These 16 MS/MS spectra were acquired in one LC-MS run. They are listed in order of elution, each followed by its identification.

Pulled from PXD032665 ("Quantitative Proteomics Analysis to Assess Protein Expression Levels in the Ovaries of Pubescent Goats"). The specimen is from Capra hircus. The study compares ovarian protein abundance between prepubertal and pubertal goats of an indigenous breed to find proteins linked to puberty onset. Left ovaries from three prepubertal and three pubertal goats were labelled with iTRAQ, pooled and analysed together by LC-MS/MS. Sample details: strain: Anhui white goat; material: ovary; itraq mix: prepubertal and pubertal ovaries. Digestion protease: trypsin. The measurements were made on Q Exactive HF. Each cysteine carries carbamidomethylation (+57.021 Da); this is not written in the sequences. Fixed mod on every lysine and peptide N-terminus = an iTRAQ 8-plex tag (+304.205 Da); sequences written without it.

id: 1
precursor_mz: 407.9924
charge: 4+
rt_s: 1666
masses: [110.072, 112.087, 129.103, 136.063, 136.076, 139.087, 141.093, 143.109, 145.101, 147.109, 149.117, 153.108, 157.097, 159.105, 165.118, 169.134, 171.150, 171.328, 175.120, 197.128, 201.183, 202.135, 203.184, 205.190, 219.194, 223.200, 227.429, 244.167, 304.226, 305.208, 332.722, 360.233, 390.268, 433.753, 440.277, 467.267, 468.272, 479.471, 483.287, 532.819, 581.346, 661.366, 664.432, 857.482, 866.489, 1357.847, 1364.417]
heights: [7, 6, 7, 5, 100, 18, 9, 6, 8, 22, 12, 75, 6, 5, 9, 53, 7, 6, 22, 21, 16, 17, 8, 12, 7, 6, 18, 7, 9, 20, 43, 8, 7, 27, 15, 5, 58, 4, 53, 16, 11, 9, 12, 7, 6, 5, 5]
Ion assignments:
136.076 → imm Y
468.272 → b(1)
169.134 → PV-CO internal
483.287 → y(6)²⁺
332.722 → y(3)²⁺
433.753 → y(5)²⁺
175.120 → y(1)
197.128 → PV internal
305.208 → whole tag
532.819 → y(7)²⁺
440.277 → a(1)
664.432 → y(3)
581.346 → y(8)²⁺
112.087 → imm R-NH3
866.489 → y(5)
Possible peptides:
  YPVVSDGKR - secure, 99%
Monoisotopic mass: 1627.9507 Da
Matched intensity: 57%
Source protein: Procollagen-lysine,2-oxoglutarate 5-dioxygenase 1 (PLOD1, A0A8C2XYH0)

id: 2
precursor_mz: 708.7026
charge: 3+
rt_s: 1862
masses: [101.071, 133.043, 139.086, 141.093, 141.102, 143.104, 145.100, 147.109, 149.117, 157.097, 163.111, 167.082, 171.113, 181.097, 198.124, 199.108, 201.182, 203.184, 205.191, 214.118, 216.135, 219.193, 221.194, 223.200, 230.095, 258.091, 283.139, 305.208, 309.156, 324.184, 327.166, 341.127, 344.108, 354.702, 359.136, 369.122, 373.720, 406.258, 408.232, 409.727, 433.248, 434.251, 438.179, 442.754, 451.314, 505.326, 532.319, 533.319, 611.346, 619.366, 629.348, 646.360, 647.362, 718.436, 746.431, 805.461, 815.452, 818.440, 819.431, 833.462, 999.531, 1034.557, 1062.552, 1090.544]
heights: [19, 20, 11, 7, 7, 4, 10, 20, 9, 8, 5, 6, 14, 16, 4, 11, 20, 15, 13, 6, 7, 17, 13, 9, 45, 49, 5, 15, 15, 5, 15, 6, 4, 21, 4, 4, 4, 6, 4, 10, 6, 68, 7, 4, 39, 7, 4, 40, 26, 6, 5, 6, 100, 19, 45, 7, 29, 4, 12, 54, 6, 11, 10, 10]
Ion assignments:
647.362 → b(3)
434.251 → b(1)
833.462 → b(5)
258.091 → PC internal
746.431 → b(4)
230.095 → PC-CO internal
533.319 → b(2)
451.314 → y(1)
815.452 → b(5)-H2O
611.346 → y(2)
354.702 → y(3)²⁺
133.043 → imm C(cam)
101.071 → imm Q
718.436 → a(4)
181.097 → PT-H2O internal
305.208 → whole tag
327.166 → PTQ internal
309.156 → PTQ-H2O internal
171.113 → PT-CO internal
819.431 → y(4)-NH3
199.108 → PT internal
1034.557 → y(6)
1090.544 → b(7)
1062.552 → parent²⁺
505.326 → a(2)
805.461 → a(5)
619.366 → a(3)
341.127 → CPT-H2O internal
406.258 → a(1)
214.118 → VN internal
629.348 → b(3)-H2O
818.440 → y(4)-H2O
359.136 → CPT internal
Possible peptides:
  EVNVSPCPTQPCK - secure, 99%
Monoisotopic mass: 2123.0965 Da
Matched intensity: 75%
Source protein: NPC intracellular cholesterol transporter 2 (NPC2, A0A452F982)

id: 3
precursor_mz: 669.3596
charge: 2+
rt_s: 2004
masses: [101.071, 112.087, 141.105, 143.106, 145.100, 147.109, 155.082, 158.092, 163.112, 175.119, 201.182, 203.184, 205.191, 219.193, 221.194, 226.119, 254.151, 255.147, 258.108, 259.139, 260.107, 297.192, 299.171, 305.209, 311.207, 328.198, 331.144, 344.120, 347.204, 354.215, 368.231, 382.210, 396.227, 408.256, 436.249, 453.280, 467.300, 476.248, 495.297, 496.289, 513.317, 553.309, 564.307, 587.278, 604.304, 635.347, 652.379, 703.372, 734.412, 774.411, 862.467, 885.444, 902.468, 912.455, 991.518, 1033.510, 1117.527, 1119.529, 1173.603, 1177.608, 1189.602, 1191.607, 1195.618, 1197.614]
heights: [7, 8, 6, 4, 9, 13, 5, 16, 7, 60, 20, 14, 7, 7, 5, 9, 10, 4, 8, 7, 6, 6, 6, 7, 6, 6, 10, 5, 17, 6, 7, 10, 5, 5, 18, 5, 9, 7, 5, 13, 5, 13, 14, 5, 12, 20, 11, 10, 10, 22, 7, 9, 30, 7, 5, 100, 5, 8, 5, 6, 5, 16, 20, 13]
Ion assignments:
175.119 → y(1)
902.468 → y(8)
774.411 → y(7)
635.347 → b(3)
436.249 → b(1)
347.204 → y(3)
158.092 → y(1)-NH3
564.307 → b(2)
604.304 → y(5)
734.412 → b(4)
703.372 → y(6)
885.444 → y(8)-NH3
112.087 → imm R-NH3
101.071 → imm Q
259.139 → y(2)-NH3
476.248 → y(4)
862.467 → b(5)
299.171 → QAV internal
408.256 → a(1)
587.278 → y(5)-NH3
991.518 → b(6)
Possible peptides:
  MQAVQEATR - secure, 99%
Monoisotopic mass: 1336.7076 Da
Matched intensity: 40%
Source protein: Plectin (PLEC, A0A452FMX3)

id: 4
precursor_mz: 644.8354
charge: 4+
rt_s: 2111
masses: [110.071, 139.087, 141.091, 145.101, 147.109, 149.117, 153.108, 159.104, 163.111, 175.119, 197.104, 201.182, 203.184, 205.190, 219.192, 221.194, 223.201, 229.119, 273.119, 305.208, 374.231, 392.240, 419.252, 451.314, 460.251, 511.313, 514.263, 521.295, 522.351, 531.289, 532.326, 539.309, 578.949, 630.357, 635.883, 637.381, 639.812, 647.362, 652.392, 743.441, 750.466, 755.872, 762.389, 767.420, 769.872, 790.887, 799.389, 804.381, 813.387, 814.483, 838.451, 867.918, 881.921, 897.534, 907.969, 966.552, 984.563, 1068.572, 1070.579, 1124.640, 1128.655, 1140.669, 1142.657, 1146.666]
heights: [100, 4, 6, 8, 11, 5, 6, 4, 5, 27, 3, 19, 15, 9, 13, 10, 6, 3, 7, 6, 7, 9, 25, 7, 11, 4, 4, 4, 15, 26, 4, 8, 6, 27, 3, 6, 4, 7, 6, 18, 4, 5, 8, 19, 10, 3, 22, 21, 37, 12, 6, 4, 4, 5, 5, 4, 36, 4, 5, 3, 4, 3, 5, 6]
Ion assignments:
110.071 → imm H
813.387 → b(12)²⁺
630.357 → y(6)
175.119 → y(1)
531.289 → y(5)
419.252 → b(1)
804.381 → b(12)-H2O²⁺
743.441 → y(7)
814.483 → y(8)
460.251 → y(4)
769.872 → b(11)²⁺
762.389 → b(4)
273.119 → y(2)-NH3
647.362 → b(3)
907.969 → y(17)²⁺
639.812 → b(9)²⁺
514.263 → y(5)-NH3
881.921 → b(13)²⁺
229.119 → ID internal
Possible peptides:
  NIDDGTSDRPYSHALVAGIDR - probable, 90%
Monoisotopic mass: 2575.2933 Da
Matched intensity: 50%
Source protein: 60S ribosomal protein L27 (RPL27, A0A452FA73)

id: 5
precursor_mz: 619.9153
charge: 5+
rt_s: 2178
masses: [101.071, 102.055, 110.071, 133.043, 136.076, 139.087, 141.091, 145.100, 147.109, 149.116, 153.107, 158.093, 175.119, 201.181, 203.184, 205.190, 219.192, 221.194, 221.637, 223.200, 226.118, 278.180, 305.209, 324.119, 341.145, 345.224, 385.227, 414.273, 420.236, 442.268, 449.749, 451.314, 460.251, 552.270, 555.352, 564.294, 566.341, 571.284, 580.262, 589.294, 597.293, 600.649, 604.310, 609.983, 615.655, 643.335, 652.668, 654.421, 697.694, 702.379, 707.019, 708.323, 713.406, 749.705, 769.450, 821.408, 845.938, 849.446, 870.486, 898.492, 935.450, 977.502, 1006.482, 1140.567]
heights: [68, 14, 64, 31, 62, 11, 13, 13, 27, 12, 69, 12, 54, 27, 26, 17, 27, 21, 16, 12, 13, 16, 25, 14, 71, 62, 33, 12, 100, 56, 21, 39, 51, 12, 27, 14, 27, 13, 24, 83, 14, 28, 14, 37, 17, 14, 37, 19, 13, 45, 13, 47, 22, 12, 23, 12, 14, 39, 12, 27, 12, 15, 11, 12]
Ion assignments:
420.236 → b(1)
589.294 → y(5)
101.071 → imm Q
110.071 → imm H
136.076 → imm Y
345.224 → y(3)
175.119 → y(1)
460.251 → y(4)
708.323 → b(3)
702.379 → y(6)
849.446 → y(7)
652.668 → b(11)³⁺
609.983 → b(10)³⁺
133.043 → imm C(cam)
305.209 → whole tag
580.262 → b(2)
977.502 → y(8)
564.294 → b(9)³⁺
845.938 → b(9)²⁺
102.055 → imm E
707.019 → b(12)³⁺
571.284 → y(5)-H2O
158.093 → y(1)-NH3
935.450 → b(5)
552.270 → a(2)
821.408 → b(4)
749.705 → b(13)³⁺
1140.567 → y(9)
1006.482 → b(6)
Possible peptides:
  DCQLNAHKDHQYQFLEDAVR - secure, 99%
Monoisotopic mass: 3094.5504 Da
Matched intensity: 55%

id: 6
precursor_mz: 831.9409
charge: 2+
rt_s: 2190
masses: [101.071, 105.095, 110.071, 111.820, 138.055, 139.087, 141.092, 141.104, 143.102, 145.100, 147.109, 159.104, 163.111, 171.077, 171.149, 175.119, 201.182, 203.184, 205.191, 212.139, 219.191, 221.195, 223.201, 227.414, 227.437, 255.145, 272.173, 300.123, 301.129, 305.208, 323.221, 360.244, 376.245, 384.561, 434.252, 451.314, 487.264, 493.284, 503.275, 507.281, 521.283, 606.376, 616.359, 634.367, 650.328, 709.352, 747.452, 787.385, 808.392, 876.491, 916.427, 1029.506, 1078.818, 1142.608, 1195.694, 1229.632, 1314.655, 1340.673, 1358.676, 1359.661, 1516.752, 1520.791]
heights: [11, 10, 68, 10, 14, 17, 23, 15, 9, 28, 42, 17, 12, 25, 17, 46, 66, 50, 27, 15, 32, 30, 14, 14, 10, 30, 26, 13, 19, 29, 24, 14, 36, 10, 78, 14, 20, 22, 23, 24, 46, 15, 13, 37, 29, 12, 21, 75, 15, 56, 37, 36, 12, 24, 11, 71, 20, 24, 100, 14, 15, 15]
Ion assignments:
434.252 → b(1)
787.385 → y(7)
1229.632 → y(11)
110.071 → imm H
876.491 → b(5)
175.119 → y(1)
521.283 → b(2)
916.427 → y(8)
634.367 → b(3)
1029.506 → y(9)
255.145 → y(2)-NH3
650.328 → y(6)
272.173 → y(2)
1142.608 → y(10)
507.281 → b(6)²⁺
503.275 → b(2)-H2O
493.284 → a(2)
747.452 → b(4)
487.264 → y(5)
301.129 → HY internal
606.376 → a(3)
616.359 → b(3)-H2O
Possible peptides:
  ESLLEHYGGTPR - secure, 99%
Monoisotopic mass: 1661.8680 Da
Matched intensity: 48%

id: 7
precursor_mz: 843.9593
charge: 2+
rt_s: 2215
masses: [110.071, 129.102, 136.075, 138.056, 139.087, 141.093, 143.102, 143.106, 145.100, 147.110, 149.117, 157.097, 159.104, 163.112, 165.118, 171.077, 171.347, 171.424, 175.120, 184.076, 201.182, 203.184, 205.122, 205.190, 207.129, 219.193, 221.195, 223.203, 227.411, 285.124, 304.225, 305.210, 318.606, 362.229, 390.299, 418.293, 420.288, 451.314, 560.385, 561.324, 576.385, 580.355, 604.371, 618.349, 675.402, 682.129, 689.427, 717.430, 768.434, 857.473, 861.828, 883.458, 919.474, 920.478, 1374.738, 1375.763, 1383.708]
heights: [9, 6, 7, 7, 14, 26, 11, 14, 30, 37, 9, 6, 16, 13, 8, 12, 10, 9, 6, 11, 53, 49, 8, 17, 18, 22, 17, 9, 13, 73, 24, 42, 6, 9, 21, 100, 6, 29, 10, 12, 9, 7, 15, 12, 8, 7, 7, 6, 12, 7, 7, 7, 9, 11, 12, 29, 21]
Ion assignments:
418.293 → b(1)
305.210 → whole tag
451.314 → y(1)
390.299 → a(1)
604.371 → b(2)
768.434 → y(4)
919.474 → b(5)
675.402 → b(3)
883.458 → y(5)
580.355 → y(2)
Possible peptides:
  LWAEDSTEK - secure, 99%
Monoisotopic mass: 1685.9086 Da
Matched intensity: 25%

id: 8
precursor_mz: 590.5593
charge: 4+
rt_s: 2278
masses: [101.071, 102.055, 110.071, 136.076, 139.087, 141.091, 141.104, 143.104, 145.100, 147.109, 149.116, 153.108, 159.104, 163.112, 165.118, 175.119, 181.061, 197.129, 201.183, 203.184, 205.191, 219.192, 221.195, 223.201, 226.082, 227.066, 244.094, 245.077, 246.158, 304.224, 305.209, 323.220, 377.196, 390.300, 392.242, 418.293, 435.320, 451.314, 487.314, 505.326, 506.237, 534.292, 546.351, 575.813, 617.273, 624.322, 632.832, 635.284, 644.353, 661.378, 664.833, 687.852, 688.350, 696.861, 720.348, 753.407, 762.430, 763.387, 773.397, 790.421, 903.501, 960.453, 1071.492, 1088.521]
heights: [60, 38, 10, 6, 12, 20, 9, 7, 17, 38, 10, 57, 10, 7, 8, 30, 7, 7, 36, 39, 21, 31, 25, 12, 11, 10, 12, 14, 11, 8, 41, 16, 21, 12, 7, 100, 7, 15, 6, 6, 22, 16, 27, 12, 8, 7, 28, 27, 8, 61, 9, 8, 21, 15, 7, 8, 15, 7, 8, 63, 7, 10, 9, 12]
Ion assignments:
418.293 → b(1)
790.421 → b(4)
661.378 → b(3)
101.071 → imm Q
305.209 → whole tag
102.055 → imm E
175.119 → y(1)
632.832 → y(8)-CH4SO²⁺
635.284 → y(5)
546.351 → b(2)
506.237 → y(4)
377.196 → y(3)
534.292 → y(6)²⁺
762.430 → a(4)
390.300 → a(1)
246.158 → y(2)
664.833 → y(8)²⁺
644.353 → b(3)-NH3
773.397 → b(4)-NH3
617.273 → y(5)-H2O
903.501 → b(5)
720.348 → y(9)-NH3²⁺
Possible peptides:
  LQDEIQNM[+15.9949]KEEMAR - secure, 99%
Monoisotopic mass: 2358.2133 Da
Matched intensity: 50%
Source protein: Vimentin (VIM, A0A8C2RW95)

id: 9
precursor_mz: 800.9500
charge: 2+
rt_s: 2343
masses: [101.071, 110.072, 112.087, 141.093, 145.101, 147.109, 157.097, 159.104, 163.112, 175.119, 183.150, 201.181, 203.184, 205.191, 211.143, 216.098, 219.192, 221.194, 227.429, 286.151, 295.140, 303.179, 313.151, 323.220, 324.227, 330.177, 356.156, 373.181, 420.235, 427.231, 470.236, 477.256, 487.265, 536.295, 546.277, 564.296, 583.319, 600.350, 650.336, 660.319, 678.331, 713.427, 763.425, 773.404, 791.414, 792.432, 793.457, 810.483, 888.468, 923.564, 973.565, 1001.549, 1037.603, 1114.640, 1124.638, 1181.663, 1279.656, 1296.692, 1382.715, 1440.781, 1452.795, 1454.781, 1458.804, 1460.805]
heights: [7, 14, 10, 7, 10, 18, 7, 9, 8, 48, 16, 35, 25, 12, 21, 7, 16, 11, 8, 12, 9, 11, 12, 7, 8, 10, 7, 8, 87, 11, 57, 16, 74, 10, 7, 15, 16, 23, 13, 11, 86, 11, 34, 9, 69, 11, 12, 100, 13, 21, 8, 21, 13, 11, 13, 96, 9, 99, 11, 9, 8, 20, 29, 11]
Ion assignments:
810.483 → y(7)
1181.663 → y(11)
420.235 → b(1)
678.331 → b(4)
487.265 → y(4)
791.414 → b(5)
470.236 → y(4)-NH3
175.119 → y(1)
763.425 → a(5)
600.350 → y(5)
923.564 → y(8)
1001.549 → b(7)
211.143 → LP internal
477.256 → b(2)
183.150 → LP-CO internal
583.319 → y(5)-NH3
564.296 → b(3)
888.468 → b(6)
1124.638 → y(10)
650.336 → a(4)
1037.603 → y(9)
793.457 → y(7)-NH3
286.151 → y(2)-NH3
313.151 → PSQ internal
1114.640 → b(8)
792.432 → parent-NH3²⁺
713.427 → y(6)
660.319 → b(4)-H2O
303.179 → y(2)
112.087 → imm R-NH3
536.295 → a(3)
773.404 → b(5)-H2O
295.140 → PSQ-H2O internal
324.227 → LPI internal
973.565 → a(7)
373.181 → y(3)-NH3
216.098 → SQ internal
101.071 → imm Q
546.277 → b(3)-H2O
Possible peptides:
  DGSNLPILPSQR - secure, 99%
Monoisotopic mass: 1599.8887 Da
Matched intensity: 71%

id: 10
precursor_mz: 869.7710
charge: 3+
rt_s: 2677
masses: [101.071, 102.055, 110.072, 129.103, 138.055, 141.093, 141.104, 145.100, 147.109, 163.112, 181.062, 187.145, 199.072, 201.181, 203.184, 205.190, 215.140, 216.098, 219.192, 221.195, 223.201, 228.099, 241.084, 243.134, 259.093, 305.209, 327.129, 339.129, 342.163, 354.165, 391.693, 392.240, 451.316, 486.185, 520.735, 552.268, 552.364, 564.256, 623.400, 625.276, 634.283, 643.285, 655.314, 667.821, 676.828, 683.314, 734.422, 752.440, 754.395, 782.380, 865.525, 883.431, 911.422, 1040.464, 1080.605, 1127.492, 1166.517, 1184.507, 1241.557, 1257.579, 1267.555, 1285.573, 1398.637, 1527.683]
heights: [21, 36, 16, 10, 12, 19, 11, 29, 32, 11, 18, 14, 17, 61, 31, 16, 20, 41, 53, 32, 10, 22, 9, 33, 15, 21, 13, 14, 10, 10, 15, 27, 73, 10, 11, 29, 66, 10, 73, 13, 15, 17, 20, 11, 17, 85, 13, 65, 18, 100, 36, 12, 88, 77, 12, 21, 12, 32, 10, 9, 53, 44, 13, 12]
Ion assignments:
782.380 → b(4)
911.422 → b(5)
683.314 → b(3)
1040.464 → b(6)
623.400 → y(3)
451.316 → y(1)
552.364 → y(2)
752.440 → y(4)
1267.555 → b(9)-H2O
1285.573 → b(9)
216.098 → SQ internal
102.055 → imm E
865.525 → y(5)
243.134 → LE internal
1184.507 → b(8)
552.268 → b(2)
392.240 → b(1)
305.209 → whole tag
101.071 → imm Q
1127.492 → b(7)
215.140 → TL internal
655.314 → a(3)
259.093 → EE internal
187.145 → TL-CO internal
1398.637 → b(10)
734.422 → y(4)-H2O
1166.517 → b(8)-H2O
1080.605 → y(7)
1527.683 → b(11)
883.431 → a(5)
Possible peptides:
  SCMVEESGTLESQLEATK - secure, 99%
Monoisotopic mass: 2606.3029 Da
Matched intensity: 65%

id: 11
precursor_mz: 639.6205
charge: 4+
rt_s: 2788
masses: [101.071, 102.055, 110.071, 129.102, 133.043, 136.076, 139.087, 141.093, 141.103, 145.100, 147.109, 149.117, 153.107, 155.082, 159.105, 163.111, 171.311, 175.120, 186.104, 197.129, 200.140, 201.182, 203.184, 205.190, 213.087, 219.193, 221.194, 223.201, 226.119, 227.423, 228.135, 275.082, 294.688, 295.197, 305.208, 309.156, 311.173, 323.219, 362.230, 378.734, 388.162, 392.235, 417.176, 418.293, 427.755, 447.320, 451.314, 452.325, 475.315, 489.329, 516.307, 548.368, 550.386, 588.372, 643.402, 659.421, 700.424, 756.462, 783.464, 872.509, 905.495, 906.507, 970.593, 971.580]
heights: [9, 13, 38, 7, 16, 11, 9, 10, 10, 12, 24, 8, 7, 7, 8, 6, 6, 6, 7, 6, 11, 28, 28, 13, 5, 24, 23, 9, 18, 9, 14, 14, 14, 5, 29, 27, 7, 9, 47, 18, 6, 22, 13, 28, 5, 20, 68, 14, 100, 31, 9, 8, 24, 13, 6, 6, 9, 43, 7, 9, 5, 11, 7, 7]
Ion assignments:
475.315 → b(2)
451.314 → y(1)
362.230 → b(1)
756.462 → y(4)
110.071 → imm H
305.208 → whole tag
447.320 → a(2)
378.734 → y(4)²⁺
133.043 → imm C(cam)
294.688 → y(2)²⁺
588.372 → y(2)
872.509 → b(6)
101.071 → imm Q
700.424 → b(4)
783.464 → b(5)-H2O
970.593 → y(6)
971.580 → b(7)
388.162 → CNL internal
Possible peptides:
  GLPQTAVCNLNITLPAHK - secure, 99%
Monoisotopic mass: 2554.4515 Da
Matched intensity: 44%

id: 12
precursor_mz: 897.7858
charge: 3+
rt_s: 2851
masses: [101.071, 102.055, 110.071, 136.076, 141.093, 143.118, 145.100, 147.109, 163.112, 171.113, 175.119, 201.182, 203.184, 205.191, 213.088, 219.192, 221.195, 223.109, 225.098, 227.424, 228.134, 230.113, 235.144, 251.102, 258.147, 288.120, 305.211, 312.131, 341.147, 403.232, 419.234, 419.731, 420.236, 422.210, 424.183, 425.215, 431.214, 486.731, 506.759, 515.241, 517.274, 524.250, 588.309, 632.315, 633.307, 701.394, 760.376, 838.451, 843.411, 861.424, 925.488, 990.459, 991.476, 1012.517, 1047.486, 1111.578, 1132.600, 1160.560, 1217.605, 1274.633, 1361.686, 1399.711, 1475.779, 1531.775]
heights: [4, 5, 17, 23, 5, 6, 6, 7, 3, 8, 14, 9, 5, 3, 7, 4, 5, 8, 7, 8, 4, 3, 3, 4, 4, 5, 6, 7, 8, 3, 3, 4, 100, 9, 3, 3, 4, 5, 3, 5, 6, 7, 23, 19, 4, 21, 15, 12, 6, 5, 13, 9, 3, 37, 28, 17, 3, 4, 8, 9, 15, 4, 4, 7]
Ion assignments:
420.236 → b(1)
1012.517 → y(9)
1047.486 → b(7)
136.076 → imm Y
588.309 → y(5)
701.394 → y(6)
632.315 → b(3)
110.071 → imm H
1111.578 → y(10)
1361.686 → y(12)
760.376 → b(4)
175.119 → y(1)
925.488 → y(8)
838.451 → y(7)
1274.633 → y(11)
990.459 → b(6)
341.147 → PDQ internal
223.109 → SY-CO internal
1217.605 → b(9)
171.113 → GL internal
1531.775 → y(14)
312.131 → SSH internal
225.098 → SH internal
213.088 → PD internal
843.411 → b(5)-H2O
517.274 → y(4)
143.118 → GL-CO internal
305.211 → whole tag
102.055 → imm E
288.120 → TEG internal
861.424 → b(5)
419.731 → y(7)²⁺
1399.711 → b(11)-H2O
1160.560 → b(8)
101.071 → imm Q
228.134 → GLG internal
251.102 → SY internal
425.215 → SSHI internal
506.759 → y(9)²⁺
230.113 → QT internal
403.232 → y(3)
Possible peptides:
  DPDQTEGLGLSYVSSHIANVER - secure, 99%
Monoisotopic mass: 2690.3454 Da
Matched intensity: 82%
Source protein: Gelsolin (GSN, A0A452FHJ7)

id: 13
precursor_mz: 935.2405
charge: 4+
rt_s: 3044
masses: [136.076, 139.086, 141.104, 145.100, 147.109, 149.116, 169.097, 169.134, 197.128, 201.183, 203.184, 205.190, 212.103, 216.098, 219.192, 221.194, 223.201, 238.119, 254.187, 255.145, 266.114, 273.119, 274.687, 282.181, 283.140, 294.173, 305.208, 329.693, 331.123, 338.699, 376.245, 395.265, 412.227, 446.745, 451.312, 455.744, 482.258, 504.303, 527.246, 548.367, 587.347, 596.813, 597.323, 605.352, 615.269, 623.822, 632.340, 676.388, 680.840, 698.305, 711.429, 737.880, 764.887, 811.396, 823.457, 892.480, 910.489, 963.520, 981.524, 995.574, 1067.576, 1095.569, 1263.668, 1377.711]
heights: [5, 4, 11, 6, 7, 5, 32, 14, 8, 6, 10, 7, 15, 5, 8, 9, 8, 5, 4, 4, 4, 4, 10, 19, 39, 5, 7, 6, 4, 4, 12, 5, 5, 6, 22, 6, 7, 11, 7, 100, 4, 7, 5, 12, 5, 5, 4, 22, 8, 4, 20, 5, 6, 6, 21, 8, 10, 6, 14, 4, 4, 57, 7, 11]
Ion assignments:
548.367 → y(2)
1095.569 → b(8)
283.140 → ANP internal
169.097 → PA internal
676.388 → b(4)
451.312 → y(1)
823.457 → b(5)
711.429 → y(3)
282.181 → PAI internal
212.103 → NP internal
169.134 → PV-CO internal
981.524 → b(7)
376.245 → b(1)
605.352 → b(3)
504.303 → b(2)
910.489 → b(6)
274.687 → y(2)²⁺
892.480 → b(6)-H2O
197.128 → PV internal
527.246 → PVSQD internal
305.208 → whole tag
963.520 → b(7)-H2O
136.076 → imm Y
216.098 → SQ internal
395.265 → PAIL internal
1067.576 → a(8)
587.347 → b(3)-H2O
273.119 → SAN internal
995.574 → y(6)
331.123 → SQD internal
Possible peptides:
  AQTAFSANPANPAILSEASAPVSQDGNLYPK - probable, 90%
Monoisotopic mass: 3736.9522 Da
Matched intensity: 70%
Source protein: Syndecan binding protein (SDCBP, A0A452F195)

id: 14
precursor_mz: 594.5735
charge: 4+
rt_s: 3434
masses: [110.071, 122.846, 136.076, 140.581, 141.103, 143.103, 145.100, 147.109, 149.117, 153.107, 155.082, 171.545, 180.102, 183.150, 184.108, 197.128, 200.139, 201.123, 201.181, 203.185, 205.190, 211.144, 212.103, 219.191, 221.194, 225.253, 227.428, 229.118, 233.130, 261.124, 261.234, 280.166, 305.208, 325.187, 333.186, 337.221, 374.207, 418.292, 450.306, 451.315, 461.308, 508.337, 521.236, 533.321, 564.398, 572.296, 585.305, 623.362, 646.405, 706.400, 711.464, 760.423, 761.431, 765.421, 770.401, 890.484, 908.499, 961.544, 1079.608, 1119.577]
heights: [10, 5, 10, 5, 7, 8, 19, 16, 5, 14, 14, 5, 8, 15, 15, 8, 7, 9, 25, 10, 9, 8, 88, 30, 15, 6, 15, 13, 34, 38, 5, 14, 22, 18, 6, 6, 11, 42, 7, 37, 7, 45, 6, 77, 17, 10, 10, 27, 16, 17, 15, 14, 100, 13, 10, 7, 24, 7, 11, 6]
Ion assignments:
761.431 → b(4)
533.321 → b(2)
508.337 → y(2)
418.292 → b(1)
451.315 → y(1)
623.362 → y(3)
908.499 → b(5)
305.208 → whole tag
325.187 → PNL internal
706.400 → y(4)-CH4SO
646.405 → b(3)
374.207 → LPY internal
136.076 → imm Y
572.296 → y(7)²⁺
770.401 → y(4)
890.484 → b(5)-H2O
Possible peptides:
  LDLDFPNLPYLM[+15.9949]DGK - secure, 99%
Monoisotopic mass: 2374.2704 Da
Matched intensity: 44%

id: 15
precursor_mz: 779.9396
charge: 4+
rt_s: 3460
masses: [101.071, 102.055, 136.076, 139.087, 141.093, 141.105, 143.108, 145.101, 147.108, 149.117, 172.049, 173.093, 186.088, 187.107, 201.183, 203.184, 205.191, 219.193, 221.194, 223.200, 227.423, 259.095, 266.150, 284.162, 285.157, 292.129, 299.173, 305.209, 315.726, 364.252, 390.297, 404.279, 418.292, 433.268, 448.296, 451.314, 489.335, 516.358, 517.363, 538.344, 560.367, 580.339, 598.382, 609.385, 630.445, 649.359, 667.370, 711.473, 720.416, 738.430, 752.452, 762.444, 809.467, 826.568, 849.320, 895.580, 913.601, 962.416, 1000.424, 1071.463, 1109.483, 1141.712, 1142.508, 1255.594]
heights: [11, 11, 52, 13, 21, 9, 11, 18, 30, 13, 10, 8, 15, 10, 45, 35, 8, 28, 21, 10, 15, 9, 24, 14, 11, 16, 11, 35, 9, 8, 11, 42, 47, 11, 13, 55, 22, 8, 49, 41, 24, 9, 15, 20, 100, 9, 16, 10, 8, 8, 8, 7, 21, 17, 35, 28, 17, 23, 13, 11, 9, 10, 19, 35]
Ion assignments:
630.445 → b(3)
451.314 → y(1)
136.076 → imm Y
517.363 → b(2)
404.279 → b(1)
538.344 → y(2)
305.209 → whole tag
895.580 → b(6)-H2O
266.150 → PVS-H2O internal
809.467 → y(5)
609.385 → y(3)
826.568 → b(5)
913.601 → b(6)
284.162 → PVS internal
102.055 → imm E
285.157 → QVG internal
101.071 → imm Q
299.173 → GQL internal
1141.712 → b(8)
738.430 → y(4)
720.416 → y(4)-H2O
Possible peptides:
  VILPVSVEEYQVGQLYSVAEASK - secure, 99%
Monoisotopic mass: 3115.7266 Da
Matched intensity: 45%
Source protein: Phosphatidylinositol transfer protein alpha isoform (PITPNA, A0A8C2RQZ1)

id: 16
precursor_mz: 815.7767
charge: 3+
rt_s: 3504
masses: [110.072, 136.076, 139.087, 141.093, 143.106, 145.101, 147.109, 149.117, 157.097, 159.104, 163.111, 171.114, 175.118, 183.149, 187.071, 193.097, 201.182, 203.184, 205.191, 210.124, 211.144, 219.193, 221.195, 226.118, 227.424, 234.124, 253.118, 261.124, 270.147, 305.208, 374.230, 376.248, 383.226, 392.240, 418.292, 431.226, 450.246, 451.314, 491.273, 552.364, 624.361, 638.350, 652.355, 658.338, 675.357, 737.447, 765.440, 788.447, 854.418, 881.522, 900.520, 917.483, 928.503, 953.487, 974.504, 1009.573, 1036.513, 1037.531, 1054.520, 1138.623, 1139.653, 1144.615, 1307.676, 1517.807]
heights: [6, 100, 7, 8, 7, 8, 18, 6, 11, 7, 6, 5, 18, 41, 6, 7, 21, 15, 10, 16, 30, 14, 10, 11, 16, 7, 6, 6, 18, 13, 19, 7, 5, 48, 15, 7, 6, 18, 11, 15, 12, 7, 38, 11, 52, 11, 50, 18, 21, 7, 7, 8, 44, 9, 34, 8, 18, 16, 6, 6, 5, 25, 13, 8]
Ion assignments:
136.076 → imm Y
675.357 → y(6)
765.440 → b(4)
392.240 → b(1)
928.503 → b(5)
183.149 → PL-CO internal
652.355 → b(3)
974.504 → y(9)
211.144 → PL internal
1144.615 → y(11)
788.447 → y(7)
175.118 → y(1)
1307.676 → y(12)
624.361 → a(3)
658.338 → y(6)-NH3
226.118 → PQ internal
737.447 → a(4)
917.483 → y(8)
1517.807 → y(14)
431.226 → PLYG internal
187.071 → GE internal
450.246 → y(4)
1138.623 → b(7)
261.124 → PY internal
171.114 → GL internal
Possible peptides:
  SPYLYPLYGLGELPQGFAR - secure, 99%
Monoisotopic mass: 2444.3047 Da
Matched intensity: 58%